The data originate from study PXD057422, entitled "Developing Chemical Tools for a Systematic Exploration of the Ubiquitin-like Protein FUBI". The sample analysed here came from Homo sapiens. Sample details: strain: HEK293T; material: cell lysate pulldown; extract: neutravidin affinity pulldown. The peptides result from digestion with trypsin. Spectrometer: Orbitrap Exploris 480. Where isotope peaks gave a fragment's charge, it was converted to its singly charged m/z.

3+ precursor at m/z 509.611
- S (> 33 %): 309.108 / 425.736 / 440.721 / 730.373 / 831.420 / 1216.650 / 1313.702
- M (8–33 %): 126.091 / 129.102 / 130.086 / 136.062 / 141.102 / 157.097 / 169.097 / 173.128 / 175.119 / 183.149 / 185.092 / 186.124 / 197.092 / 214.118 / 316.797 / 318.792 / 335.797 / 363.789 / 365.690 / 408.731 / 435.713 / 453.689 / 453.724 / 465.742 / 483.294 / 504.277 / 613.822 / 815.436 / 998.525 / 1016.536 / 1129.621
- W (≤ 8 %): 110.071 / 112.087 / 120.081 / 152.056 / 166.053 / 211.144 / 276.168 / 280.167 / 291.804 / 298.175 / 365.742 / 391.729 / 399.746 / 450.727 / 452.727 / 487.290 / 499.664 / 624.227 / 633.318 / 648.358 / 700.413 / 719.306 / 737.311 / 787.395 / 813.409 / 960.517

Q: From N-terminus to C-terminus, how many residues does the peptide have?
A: It contains 14 residues.

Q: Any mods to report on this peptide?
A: No reportable modification.

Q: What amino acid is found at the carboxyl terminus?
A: Residue: arginine (R).

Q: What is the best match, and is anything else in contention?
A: VNPSLGKTPEEVTR
Match probability: 0.99

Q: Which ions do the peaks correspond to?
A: 175.119 is y1+ | 276.168 is y2+ | 504.277 is y4+ | 633.318 is y5+ | 730.373 is y6+ | 365.690 is y6++ | 831.420 is y7+ | 1016.536 is y9+ | 1129.621 is y10+ | 1216.650 is y11+ | 1313.702 is y12+ | 214.118 is b2+ | 813.409 is y7-H2O+ | 998.525 is y9-H2O+ | 197.092 is b2-NH3+ | 186.124 is a2+ | 157.097 is int. PS-CO | 185.092 is int. PS | 280.167 is int. PSL-H2O | 298.175 is int. PSL | 483.294 is int. PSLGK | 112.087 is imm(R-NH3)

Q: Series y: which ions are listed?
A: y1, y2, y4, y5, y6, y7, y9, y10, y11 and y12.